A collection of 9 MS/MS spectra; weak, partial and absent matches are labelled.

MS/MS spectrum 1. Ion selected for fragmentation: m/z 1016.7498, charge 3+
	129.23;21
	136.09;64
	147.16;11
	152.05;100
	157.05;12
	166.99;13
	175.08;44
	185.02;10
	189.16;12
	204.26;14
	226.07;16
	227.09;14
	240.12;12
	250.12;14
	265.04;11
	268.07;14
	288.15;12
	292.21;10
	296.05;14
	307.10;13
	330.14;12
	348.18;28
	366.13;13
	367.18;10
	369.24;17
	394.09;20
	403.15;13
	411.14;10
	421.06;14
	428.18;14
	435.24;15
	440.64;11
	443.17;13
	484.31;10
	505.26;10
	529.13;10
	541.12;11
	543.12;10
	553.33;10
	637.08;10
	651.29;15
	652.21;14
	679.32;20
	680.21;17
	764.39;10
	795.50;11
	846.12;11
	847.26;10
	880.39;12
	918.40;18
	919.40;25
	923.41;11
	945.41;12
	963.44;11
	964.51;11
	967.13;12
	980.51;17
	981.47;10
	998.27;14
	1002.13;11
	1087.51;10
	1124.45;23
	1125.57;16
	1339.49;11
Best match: not identified

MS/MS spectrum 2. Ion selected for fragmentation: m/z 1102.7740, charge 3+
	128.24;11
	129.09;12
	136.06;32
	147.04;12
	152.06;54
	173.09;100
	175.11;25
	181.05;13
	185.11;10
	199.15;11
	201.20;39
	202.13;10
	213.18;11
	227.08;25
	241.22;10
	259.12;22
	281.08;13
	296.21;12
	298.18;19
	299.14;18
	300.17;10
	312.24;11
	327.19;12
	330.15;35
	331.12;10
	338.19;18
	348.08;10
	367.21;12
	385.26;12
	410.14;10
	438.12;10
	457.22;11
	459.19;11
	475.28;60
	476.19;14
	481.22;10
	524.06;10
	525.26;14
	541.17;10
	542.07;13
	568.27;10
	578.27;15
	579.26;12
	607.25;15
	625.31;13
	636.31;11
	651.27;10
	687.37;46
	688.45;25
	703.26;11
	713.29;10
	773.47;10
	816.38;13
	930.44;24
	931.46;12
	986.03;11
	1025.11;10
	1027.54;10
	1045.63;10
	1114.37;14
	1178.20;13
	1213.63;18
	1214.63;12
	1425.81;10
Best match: TVEEPSNPEASSSTSVT(+79.97)PDVS(+79.97)DNEPDHYR
Estimated confidence: 50%
Alternative assignments: TVEEPSNPEASSSTS(+79.97)VTPDVS(+79.97)DNEPDHYR, 10%; TVEEPSNPEAS(+79.97)SSTSVTPDVS(+79.97)DNEPDHYR, 10%; TVEEPS(+79.97)NPEASSSTSVTPDVS(+79.97)DNEPDHYR, 10%; other, 20%
Fragment ions (first sequence):
	128.24;11 <none>
	129.09;12 <none>
	136.06;32 <imm(Y)>
	147.04;12 <none>
	152.06;54 <none>
	173.09;100 <a2>
	175.11;25 <y1>
	181.05;13 <none>
	185.11;10 <none>
	199.15;11 <none>
	201.20;39 <b2>
	202.13;10 <none>
	213.18;11 <none>
	227.08;25 <none>
	241.22;10 <none>
	259.12;22 <none>
	281.08;13 <none>
	296.21;12 <none>
	298.18;19 <none>
	299.14;18 <none>
	300.17;10 <none>
	312.24;11 <b3-H2O>
	327.19;12 <none>
	330.15;35 <b3>
	331.12;10 <none>
	338.19;18 <y2>
	348.08;10 <none>
	367.21;12 <none>
	385.26;12 <none>
	410.14;10 <none>
	438.12;10 <none>
	457.22;11 <y3-H2O>
	459.19;11 <b4>
	475.28;60 <y3>
	476.19;14 <y3 13C>
	481.22;10 <none>
	524.06;10 <none>
	525.26;14 <none>
	541.17;10 <none>
	542.07;13 <none>
	568.27;10 <none>
	578.27;15 <none>
	579.26;12 <none>
	607.25;15 <none>
	625.31;13 <b6-H2O>
	636.31;11 <none>
	651.27;10 <none>
	687.37;46 <y5>
	688.45;25 <y5 13C>
	703.26;11 <none>
	713.29;10 <none>
	773.47;10 <none>
	816.38;13 <y6>
	930.44;24 <y7>
	931.46;12 <y7 13C>
	986.03;11 <none>
	1025.11;10 <none>
	1027.54;10 <none>
	1045.63;10 <none>
	1114.37;14 <y9-H3PO4>
	1178.20;13 <y21-H3PO4^2>
	1213.63;18 <y10-H3PO4>
	1214.63;12 <y10-H3PO4 13C>
	1425.81;10 <none>

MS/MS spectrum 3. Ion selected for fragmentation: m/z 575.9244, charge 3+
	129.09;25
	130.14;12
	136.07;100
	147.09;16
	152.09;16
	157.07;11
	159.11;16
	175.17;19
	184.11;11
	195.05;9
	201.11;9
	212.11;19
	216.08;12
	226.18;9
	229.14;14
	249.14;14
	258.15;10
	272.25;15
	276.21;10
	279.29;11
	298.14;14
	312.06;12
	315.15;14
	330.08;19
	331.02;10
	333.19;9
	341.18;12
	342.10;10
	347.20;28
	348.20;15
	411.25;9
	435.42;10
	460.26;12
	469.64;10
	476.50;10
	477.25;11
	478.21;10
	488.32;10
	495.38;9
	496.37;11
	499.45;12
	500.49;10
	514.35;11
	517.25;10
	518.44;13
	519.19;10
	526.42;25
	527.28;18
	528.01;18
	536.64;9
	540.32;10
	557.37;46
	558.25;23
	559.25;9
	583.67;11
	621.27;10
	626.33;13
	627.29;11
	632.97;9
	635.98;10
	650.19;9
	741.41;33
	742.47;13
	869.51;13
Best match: NNESQWKDS(+79.97)PLATR
Estimated confidence: 99%
Fragment ions:
	129.09;25 <none>
	130.14;12 <none>
	136.07;100 <none>
	147.09;16 <none>
	152.09;16 <none>
	157.07;11 <none>
	159.11;16 <imm(W)>
	175.17;19 <y1>
	184.11;11 <none>
	195.05;9 <none>
	201.11;9 <a2>
	212.11;19 <b2-NH3>
	216.08;12 <none>
	226.18;9 <none>
	229.14;14 <b2>
	249.14;14 <none>
	258.15;10 <none>
	272.25;15 <none>
	276.21;10 <y2>
	279.29;11 <none>
	298.14;14 <none>
	312.06;12 <none>
	315.15;14 <none>
	330.08;19 <a3 or y3-NH3>
	331.02;10 <none>
	333.19;9 <none>
	341.18;12 <b3-NH3>
	342.10;10 <none>
	347.20;28 <y3>
	348.20;15 <none>
	411.25;9 <none>
	435.42;10 <b7-H2O^2 or y8-H3PO4^2>
	460.26;12 <y4>
	469.64;10 <none>
	476.50;10 <none>
	477.25;11 <none>
	478.21;10 <none>
	488.32;10 <none>
	495.38;9 <none>
	496.37;11 <none>
	499.45;12 <none>
	500.49;10 <none>
	514.35;11 <none>
	517.25;10 <none>
	518.44;13 <none>
	519.19;10 <none>
	526.42;25 <none>
	527.28;18 <none>
	528.01;18 <none>
	536.64;9 <none>
	540.32;10 <none>
	557.37;46 <y5>
	558.25;23 <none>
	559.25;9 <none>
	583.67;11 <none>
	621.27;10 <none>
	626.33;13 <y6-H3PO4>
	627.29;11 <none>
	632.97;9 <none>
	635.98;10 <none>
	650.19;9 <none>
	741.41;33 <b6-H2O or y7-H3PO4>
	742.47;13 <none>
	869.51;13 <none>

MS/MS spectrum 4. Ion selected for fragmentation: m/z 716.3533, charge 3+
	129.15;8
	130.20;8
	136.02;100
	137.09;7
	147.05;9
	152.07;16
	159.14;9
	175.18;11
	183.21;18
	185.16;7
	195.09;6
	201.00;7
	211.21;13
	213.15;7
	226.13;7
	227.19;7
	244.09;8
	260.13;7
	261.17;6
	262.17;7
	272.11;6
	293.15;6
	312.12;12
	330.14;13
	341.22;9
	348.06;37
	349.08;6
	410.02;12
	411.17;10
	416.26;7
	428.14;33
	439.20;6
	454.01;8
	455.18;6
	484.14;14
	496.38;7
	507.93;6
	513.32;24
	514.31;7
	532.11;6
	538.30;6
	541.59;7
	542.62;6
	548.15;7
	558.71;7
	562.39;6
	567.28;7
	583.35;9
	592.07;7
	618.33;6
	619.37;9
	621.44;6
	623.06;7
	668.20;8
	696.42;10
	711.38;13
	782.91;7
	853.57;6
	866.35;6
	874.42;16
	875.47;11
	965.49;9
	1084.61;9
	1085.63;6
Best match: LPDLQEIGVPLYES(+79.97)PPGSR
Estimated confidence: 99%
Fragment ions:
	129.15;8 <none>
	130.20;8 <none>
	136.02;100 <imm(Y)>
	137.09;7 <none>
	147.05;9 <none>
	152.07;16 <none>
	159.14;9 <none>
	175.18;11 <y1>
	183.21;18 <a2>
	185.16;7 <none>
	195.09;6 <none>
	201.00;7 <none>
	211.21;13 <b2>
	213.15;7 <none>
	226.13;7 <none>
	227.19;7 <none>
	244.09;8 <none>
	260.13;7 <none>
	261.17;6 <none>
	262.17;7 <y2>
	272.11;6 <none>
	293.15;6 <none>
	312.12;12 <none>
	330.14;13 <none>
	341.22;9 <none>
	348.06;37 <none>
	349.08;6 <none>
	410.02;12 <none>
	411.17;10 <none>
	416.26;7 <y4>
	428.14;33 <none>
	439.20;6 <b4>
	454.01;8 <none>
	455.18;6 <none>
	484.14;14 <none>
	496.38;7 <y5-NH3>
	507.93;6 <none>
	513.32;24 <y5>
	514.31;7 <y5 13C>
	532.11;6 <none>
	538.30;6 <none>
	541.59;7 <none>
	542.62;6 <none>
	548.15;7 <none>
	558.71;7 <none>
	562.39;6 <none>
	567.28;7 <b5>
	583.35;9 <none>
	592.07;7 <none>
	618.33;6 <none>
	619.37;9 <none>
	621.44;6 <none>
	623.06;7 <none>
	668.20;8 <none>
	696.42;10 <b6>
	711.38;13 <y7-H3PO4>
	782.91;7 <none>
	853.57;6 <none>
	866.35;6 <none>
	874.42;16 <y8-H3PO4>
	875.47;11 <y8-H3PO4 13C>
	965.49;9 <b9>
	1084.61;9 <y10-H3PO4>
	1085.63;6 <none>

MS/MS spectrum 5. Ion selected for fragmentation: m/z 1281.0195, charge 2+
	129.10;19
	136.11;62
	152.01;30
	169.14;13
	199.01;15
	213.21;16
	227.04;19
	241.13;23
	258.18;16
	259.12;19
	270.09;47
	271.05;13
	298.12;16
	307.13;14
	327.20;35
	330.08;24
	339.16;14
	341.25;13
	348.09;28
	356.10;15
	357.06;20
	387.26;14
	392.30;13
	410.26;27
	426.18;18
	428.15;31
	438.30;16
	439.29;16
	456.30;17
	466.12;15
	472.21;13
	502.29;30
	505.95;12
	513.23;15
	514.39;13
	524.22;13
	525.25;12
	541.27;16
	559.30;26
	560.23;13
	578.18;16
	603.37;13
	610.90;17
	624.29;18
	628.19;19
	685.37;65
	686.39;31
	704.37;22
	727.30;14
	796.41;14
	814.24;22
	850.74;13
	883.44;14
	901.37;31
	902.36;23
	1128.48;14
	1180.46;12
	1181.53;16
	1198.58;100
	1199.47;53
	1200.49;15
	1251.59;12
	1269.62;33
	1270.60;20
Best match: unknown

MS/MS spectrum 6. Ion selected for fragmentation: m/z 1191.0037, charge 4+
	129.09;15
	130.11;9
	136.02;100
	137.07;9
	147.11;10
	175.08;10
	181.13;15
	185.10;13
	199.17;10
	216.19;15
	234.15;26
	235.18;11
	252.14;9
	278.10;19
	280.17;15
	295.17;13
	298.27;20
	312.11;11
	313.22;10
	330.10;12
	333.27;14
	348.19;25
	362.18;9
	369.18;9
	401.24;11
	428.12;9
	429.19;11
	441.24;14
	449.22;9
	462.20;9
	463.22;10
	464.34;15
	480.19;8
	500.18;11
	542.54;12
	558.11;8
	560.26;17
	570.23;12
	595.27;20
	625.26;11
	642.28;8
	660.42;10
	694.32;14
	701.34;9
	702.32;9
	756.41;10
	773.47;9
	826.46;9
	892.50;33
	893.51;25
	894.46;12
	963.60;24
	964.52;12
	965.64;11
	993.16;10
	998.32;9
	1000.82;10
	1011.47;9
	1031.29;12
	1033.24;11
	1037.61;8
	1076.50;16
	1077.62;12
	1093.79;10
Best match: no confident match

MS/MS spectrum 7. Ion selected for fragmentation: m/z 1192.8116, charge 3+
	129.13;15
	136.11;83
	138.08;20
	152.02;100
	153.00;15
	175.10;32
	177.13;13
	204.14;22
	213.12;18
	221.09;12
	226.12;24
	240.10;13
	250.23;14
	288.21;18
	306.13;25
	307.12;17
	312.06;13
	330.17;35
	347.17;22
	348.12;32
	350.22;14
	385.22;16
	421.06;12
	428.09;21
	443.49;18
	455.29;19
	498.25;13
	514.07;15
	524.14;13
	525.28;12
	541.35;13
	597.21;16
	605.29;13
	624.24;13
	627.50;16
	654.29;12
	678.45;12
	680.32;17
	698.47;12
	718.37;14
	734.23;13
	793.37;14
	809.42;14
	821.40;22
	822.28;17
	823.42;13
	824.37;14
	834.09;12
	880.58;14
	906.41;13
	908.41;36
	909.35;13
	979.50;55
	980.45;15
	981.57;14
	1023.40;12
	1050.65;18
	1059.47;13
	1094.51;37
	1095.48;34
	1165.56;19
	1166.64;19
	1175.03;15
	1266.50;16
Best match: unknown

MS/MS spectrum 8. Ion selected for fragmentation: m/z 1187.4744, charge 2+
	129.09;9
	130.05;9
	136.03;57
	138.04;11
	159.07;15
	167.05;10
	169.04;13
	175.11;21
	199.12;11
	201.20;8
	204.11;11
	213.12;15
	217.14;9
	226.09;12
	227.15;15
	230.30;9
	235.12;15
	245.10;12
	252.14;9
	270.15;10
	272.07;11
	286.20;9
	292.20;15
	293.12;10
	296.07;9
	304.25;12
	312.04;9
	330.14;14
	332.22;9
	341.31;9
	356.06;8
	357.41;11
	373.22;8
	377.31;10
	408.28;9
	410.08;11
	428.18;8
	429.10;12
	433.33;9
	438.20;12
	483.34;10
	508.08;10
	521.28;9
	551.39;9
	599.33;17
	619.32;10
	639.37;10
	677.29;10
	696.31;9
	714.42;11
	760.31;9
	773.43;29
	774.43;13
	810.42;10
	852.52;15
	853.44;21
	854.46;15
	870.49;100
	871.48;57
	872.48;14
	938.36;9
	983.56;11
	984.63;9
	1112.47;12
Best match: YAGLDDTDS(+79.97)EDELPPGWEER
Estimated confidence: 65%
Alternative assignments: YAGLDDT(+79.97)DSEDELPPGWEER, 30%
Fragment ions (first sequence):
	129.09;9 <none>
	130.05;9 <none>
	136.03;57 <none>
	138.04;11 <none>
	159.07;15 <imm(W)>
	167.05;10 <none>
	169.04;13 <none>
	175.11;21 <y1>
	199.12;11 <none>
	201.20;8 <none>
	204.11;11 <none>
	213.12;15 <none>
	217.14;9 <b2-H2O>
	226.09;12 <none>
	227.15;15 <none>
	230.30;9 <none>
	235.12;15 <b2>
	245.10;12 <none>
	252.14;9 <none>
	270.15;10 <none>
	272.07;11 <none>
	286.20;9 <y2-H2O>
	292.20;15 <b3>
	293.12;10 <none>
	296.07;9 <none>
	304.25;12 <y2>
	312.04;9 <none>
	330.14;14 <none>
	332.22;9 <none>
	341.31;9 <none>
	356.06;8 <none>
	357.41;11 <none>
	373.22;8 <none>
	377.31;10 <a4>
	408.28;9 <none>
	410.08;11 <none>
	428.18;8 <none>
	429.10;12 <none>
	433.33;9 <y3>
	438.20;12 <none>
	483.34;10 <none>
	508.08;10 <none>
	521.28;9 <none>
	551.39;9 <none>
	599.33;17 <none>
	619.32;10 <y4>
	639.37;10 <none>
	677.29;10 <none>
	696.31;9 <none>
	714.42;11 <none>
	760.31;9 <none>
	773.43;29 <y6>
	774.43;13 <y6 13C>
	810.42;10 <none>
	852.52;15 <none>
	853.44;21 <y7-NH3>
	854.46;15 <none>
	870.49;100 <y7>
	871.48;57 <y7 13C>
	872.48;14 <none>
	938.36;9 <none>
	983.56;11 <y8>
	984.63;9 <none>
	1112.47;12 <y9>

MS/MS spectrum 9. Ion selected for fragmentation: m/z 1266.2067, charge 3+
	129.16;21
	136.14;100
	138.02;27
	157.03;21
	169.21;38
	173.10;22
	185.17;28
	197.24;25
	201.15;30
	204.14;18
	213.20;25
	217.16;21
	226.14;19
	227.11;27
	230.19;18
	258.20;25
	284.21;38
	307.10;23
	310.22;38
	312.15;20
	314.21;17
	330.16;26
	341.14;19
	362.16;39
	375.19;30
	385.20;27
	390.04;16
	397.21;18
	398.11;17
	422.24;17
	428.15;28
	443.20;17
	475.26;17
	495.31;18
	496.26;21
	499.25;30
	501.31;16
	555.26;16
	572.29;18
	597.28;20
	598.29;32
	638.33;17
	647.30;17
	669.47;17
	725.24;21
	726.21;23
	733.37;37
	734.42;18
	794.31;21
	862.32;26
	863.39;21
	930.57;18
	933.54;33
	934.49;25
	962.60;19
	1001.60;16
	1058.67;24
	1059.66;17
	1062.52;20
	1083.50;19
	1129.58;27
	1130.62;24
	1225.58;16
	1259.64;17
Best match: no confident match

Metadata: The sample was obtained from Mus musculus. The instrument used was Orbitrap Fusion Lumos. Low-resolution MS/MS; allow 0.5 m/z on fragment masses.